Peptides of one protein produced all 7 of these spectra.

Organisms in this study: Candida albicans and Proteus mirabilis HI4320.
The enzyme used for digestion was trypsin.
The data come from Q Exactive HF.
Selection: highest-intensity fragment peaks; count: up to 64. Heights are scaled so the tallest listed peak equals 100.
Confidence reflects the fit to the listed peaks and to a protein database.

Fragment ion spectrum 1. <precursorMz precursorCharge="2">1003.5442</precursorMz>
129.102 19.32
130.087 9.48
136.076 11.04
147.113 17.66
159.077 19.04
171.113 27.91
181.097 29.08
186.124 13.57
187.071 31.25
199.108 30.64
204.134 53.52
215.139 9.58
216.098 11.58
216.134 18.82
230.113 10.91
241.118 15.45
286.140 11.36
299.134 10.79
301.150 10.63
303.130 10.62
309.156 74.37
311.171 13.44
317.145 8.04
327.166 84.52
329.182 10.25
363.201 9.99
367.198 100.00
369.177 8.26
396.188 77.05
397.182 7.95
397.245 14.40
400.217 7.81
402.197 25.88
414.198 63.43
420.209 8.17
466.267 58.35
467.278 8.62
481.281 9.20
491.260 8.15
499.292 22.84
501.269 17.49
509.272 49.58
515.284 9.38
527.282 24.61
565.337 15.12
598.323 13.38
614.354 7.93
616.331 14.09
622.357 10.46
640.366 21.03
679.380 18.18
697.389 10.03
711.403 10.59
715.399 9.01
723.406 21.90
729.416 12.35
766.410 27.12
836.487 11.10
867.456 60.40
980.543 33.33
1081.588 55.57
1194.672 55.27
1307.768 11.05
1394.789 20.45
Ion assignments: 147.113 is y1 | 204.134 is y2 | 367.198 is y3 | 466.267 is y4 | 565.337 is y5 | 679.380 is y6 | 766.410 is y7 | 867.456 is y8 | 980.543 is y9 | 1081.588 is y10 | 1194.672 is y11 | 1307.768 is y12 | 1394.789 is y13 | 187.071 is b2 | 286.140 is b3 | 129.102 is y1-18 | 130.087 is y1-17 | 186.124 is y2-18 | 159.077 is a2 | 299.134 is TQS-18 internal | 301.150 is SNV internal | 303.130 is TSN internal | 309.156 is PTQ-18 internal | 311.171 is QSI-18 internal | 317.145 is TQS internal | 327.166 is PTQ internal | 329.182 is QSI internal | 400.217 is SNVV internal | 402.197 is TSNV internal | 414.198 is PTQS internal | 527.282 is PTQSI internal | 640.366 is PTQSIL internal | 136.076 is imm(Y)
Match: N(deam)AVPTQSILTITSNVVYGK (near certain)

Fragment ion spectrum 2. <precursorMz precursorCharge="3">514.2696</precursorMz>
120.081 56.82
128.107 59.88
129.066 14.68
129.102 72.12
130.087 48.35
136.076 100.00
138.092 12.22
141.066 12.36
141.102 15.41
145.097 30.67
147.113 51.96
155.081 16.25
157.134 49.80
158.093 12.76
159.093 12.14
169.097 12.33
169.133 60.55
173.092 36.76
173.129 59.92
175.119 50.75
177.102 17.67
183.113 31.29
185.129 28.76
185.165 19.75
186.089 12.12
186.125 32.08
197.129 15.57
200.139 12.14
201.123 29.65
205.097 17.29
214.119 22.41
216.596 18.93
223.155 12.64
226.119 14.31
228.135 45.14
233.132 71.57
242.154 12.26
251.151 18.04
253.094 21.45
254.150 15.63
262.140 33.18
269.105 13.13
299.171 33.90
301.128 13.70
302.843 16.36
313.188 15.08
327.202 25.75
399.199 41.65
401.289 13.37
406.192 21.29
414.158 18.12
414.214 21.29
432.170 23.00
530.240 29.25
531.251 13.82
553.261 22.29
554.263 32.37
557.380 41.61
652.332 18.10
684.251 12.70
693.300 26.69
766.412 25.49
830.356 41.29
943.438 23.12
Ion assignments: 147.113 is y1 | 262.140 is y2 | 399.199 is y3 | 530.240 is y4 | 693.300 is y5 | 830.356 is y6 | 943.438 is y7 | 201.123 is b2 | 129.102 is y1-18 | 130.087 is y1-17 | 183.113 is b2-18 | 254.150 is b3-18 | 173.129 is a2 | 299.171 is ALN internal | 327.202 is LNV internal | 414.214 is IHY internal | 432.170 is HYM internal | 136.076 is imm(Y)
Match: VTALNVIHYMHDK (near certain)

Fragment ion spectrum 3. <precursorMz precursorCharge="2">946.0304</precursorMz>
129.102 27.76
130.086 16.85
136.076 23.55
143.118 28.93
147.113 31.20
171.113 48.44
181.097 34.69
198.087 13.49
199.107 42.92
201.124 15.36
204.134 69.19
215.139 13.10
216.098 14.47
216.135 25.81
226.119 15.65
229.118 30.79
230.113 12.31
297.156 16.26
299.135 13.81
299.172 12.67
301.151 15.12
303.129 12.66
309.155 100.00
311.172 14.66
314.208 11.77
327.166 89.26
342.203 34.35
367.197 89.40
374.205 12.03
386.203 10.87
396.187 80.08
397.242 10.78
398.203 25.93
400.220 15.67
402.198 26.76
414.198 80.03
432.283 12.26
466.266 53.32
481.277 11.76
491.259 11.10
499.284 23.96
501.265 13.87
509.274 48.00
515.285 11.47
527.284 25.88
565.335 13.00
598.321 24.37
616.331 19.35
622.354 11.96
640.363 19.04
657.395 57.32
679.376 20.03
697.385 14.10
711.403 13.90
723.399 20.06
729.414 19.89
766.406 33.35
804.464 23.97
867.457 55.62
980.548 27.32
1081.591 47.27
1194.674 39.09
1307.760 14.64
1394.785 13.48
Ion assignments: 147.113 is y1 | 204.134 is y2 | 367.197 is y3 | 466.266 is y4 | 565.335 is y5 | 679.376 is y6 | 766.406 is y7 | 867.457 is y8 | 980.548 is y9 | 1081.591 is y10 | 1194.674 is y11 | 1307.760 is y12 | 1394.785 is y13 | 171.113 is b2 | 697.385 is b7 | 129.102 is y1-18 | 130.086 is y1-17 | 143.118 is a2 | 301.151 is SNV internal | 303.129 is TSN internal | 309.155 is PTQ-18 internal | 314.208 is SIL internal | 327.166 is PTQ internal | 400.220 is SNVV internal | 402.198 is TSNV internal | 414.198 is PTQS internal | 527.284 is PTQSI internal | 640.363 is PTQSIL internal | 136.076 is imm(Y)
Match: AVPTQSILTITSNVVYGK (near certain)

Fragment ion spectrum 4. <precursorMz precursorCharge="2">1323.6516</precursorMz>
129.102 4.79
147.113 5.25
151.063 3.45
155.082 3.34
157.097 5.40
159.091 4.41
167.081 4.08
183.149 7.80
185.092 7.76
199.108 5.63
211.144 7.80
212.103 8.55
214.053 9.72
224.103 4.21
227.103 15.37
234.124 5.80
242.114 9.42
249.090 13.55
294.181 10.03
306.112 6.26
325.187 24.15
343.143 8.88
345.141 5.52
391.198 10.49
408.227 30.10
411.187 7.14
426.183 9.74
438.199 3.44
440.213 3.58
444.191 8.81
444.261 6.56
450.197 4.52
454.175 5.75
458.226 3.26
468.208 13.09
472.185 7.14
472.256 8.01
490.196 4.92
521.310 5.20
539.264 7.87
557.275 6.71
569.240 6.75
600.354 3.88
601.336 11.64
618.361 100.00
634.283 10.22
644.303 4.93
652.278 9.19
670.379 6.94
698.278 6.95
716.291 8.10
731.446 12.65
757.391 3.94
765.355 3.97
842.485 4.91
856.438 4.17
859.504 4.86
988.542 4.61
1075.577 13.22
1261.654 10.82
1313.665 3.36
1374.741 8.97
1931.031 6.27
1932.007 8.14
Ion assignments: 147.113 is y1 | 294.181 is y2 | 408.227 is y3 | 521.310 is y4 | 618.361 is y5 | 731.446 is y6 | 859.504 is y7 | 988.542 is y8 | 1075.577 is y9 | 1261.654 is y10 | 1374.741 is y11 | 249.090 is b2 | 306.112 is b3 | 490.196 is b5 | 716.291 is b7 | 129.102 is y1-18 | 391.198 is y3-17 | 601.336 is y5-17 | 842.485 is y7-17 | 185.092 is b2-64 | 242.114 is b3-64 | 472.185 is b5-18 | 569.240 is b6-18 | 698.278 is b7-18 | 155.082 is GP internal | 183.149 is LP-28 internal | 199.108 is PE-28 internal | 211.144 is LP internal | 212.103 is PN internal | 227.103 is PE internal | 325.187 is PIN internal | 343.143 is PNM internal | 345.141 is SEQ internal | 411.187 is PSPE internal | 438.199 is PEPN internal | 444.191 is PNMT internal | 458.226 is SEQL internal | 472.256 is PINF internal | 557.275 is PNMTI internal | 159.091 is imm(W)
Match: TM(ox)GPSPEPNMTILWSEQLPINFK (near certain)

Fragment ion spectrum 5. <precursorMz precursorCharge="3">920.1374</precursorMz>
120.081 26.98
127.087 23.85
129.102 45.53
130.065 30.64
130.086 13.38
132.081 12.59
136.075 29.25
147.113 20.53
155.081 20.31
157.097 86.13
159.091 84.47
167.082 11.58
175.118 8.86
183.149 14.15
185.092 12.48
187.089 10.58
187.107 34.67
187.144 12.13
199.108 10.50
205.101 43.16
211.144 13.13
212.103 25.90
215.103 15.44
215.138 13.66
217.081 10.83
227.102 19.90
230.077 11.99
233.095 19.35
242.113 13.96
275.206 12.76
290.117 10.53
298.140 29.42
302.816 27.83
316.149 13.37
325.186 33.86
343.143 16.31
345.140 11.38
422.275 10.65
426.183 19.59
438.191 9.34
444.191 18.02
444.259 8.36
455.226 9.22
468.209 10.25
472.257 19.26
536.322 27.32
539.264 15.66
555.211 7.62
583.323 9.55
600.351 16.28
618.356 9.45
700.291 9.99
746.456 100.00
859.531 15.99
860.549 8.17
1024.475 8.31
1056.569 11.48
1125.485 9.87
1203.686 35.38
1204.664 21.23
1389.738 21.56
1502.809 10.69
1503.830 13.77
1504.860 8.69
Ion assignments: 147.113 is y1 | 275.206 is y2 | 422.275 is y3 | 536.322 is y4 | 746.456 is y6 | 859.531 is y7 | 1203.686 is y10 | 1389.738 is y11 | 1502.809 is y12 | 233.095 is b2 | 290.117 is b3 | 700.291 is b7 | 129.102 is y1-18 | 130.086 is y1-17 | 1125.485 is b11-18 | 205.101 is a2 | 242.113 is GPS internal | 325.186 is PIN internal | 343.143 is PNM internal | 345.140 is SEQ internal | 444.191 is PNMT internal | 472.257 is PINF internal | 600.351 is PINFK internal | 120.081 is imm(F) | 159.091 is imm(W)
Match: TMGPSPEPNMTILWSEQLPINFKK (near certain)

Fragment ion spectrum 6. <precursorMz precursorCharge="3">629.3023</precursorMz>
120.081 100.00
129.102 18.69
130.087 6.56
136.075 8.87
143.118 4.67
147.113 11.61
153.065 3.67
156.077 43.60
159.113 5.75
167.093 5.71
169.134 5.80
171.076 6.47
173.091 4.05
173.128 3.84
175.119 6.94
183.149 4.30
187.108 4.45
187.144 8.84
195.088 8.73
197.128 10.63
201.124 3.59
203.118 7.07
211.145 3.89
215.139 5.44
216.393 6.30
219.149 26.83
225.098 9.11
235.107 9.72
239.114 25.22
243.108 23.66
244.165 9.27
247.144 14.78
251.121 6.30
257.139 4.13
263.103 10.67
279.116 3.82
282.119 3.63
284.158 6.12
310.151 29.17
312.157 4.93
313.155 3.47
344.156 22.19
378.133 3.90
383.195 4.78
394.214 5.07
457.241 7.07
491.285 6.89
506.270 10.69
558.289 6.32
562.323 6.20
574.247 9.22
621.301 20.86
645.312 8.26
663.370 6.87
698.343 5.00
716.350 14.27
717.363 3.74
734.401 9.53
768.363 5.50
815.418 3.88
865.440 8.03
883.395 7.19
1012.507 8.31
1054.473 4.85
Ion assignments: 156.077 is y1 | 243.108 is y2 | 344.156 is y3 | 457.241 is y4 | 558.289 is y5 | 645.312 is y6 | 716.350 is y7 | 815.418 is y8 | 239.114 is b2 | 310.151 is b3 | 506.270 is b5 | 621.301 is b6 | 768.363 is b7 | 883.395 is b8 | 225.098 is y2-18 | 698.343 is y7-18 | 159.113 is SV-28 internal | 169.134 is PV-28 internal | 187.108 is SV internal | 187.144 is TI-28 internal | 197.128 is PV internal | 215.139 is TI internal | 235.107 is DF-28 internal | 263.103 is DF internal | 312.157 is PVD internal | 383.195 is APVD internal | 574.247 is PVDFD internal | 120.081 is imm(F)
Match: THAPVDFDTSVASTITSH (near certain)

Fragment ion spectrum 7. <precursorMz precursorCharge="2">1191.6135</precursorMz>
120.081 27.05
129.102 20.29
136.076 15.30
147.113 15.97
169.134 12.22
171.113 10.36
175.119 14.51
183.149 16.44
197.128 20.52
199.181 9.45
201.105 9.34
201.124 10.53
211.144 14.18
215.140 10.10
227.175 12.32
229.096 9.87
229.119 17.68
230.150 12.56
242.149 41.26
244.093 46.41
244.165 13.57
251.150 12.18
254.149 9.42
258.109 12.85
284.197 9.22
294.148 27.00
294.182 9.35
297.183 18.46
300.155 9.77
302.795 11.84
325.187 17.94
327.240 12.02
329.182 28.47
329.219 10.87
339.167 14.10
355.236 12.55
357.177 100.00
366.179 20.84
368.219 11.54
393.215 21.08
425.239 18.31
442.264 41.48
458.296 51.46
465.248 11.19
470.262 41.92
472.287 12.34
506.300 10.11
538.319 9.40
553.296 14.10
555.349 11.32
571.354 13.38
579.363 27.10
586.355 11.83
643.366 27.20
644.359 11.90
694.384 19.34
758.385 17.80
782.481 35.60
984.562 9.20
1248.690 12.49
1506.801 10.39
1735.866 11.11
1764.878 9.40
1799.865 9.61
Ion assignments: 147.113 is y1 | 294.148 is y2 | 393.215 is y3 | 506.300 is y4 | 643.366 is y5 | 758.385 is y6 | 984.562 is y8 | 1799.865 is y15 | 229.119 is b2 | 300.155 is b3 | 357.177 is b4 | 470.262 is b5 | 129.102 is y1-18 | 230.150 is y2-64 | 329.219 is y3-64 | 579.363 is y5-64 | 694.384 is y6-64 | 1248.690 is y11-64 | 339.167 is b4-18 | 201.124 is a2 | 329.182 is a4 | 442.264 is a5 | 242.149 is AGL internal | 244.093 is DAG internal | 284.197 is GLL internal | 355.236 is AGLL internal | 366.179 is IDH internal | 465.248 is DHLV internal
Match: LDAGLLTEEQAQELIDHLVM(ox)K (near certain)

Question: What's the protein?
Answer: Formate acetyltransferase (pflB, B4EV98, Proteus mirabilis).

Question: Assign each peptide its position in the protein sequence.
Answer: THAPVDFDTSVASTITSH (68-85), LDAGLLTEEQAQELIDHLVMK (292-312), TMGPSPEPNMTILWSEQLPINFK (363-385), TMGPSPEPNMTILWSEQLPINFKK (363-386), VTALNVIHYMHDK (492-504), NAVPTQSILTITSNVVYGK (597-615), AVPTQSILTITSNVVYGK (598-615).

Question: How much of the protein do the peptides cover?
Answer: 12%, that is 95 of 760 residues.